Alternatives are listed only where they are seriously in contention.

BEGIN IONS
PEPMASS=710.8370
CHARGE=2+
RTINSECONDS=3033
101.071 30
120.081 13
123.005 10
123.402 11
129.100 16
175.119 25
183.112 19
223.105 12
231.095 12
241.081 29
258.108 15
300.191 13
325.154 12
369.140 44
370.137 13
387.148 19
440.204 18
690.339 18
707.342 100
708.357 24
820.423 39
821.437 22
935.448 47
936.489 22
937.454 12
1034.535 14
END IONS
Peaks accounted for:
175.119: y1
707.342: y6
820.423: y7
935.448: y8
1034.535: y9
387.148: b3
241.081: b2-H2O
369.140: b3-H2O
231.095: a2
258.108: internal EQ
101.071: immonium Q
Proposed peptides:
1) EEQVDLPSYANR, probability 0.90
Modified residues: none
Calculated monoisotopic mass: 1419.6630 Da
Intensity explained: 62%
Cleavages seen: 5 of 11
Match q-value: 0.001
Source protein: Regulatory protein MsrR (SP_1368, A0A0H2UQH2)
Protein's organism: Streptococcus pneumoniae

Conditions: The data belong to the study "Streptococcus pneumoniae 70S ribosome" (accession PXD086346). Sampled organism(s): Streptococcus pneumoniae TIGR4. The proteins were cleaved with trypsin. The instrument was Q Exactive HF.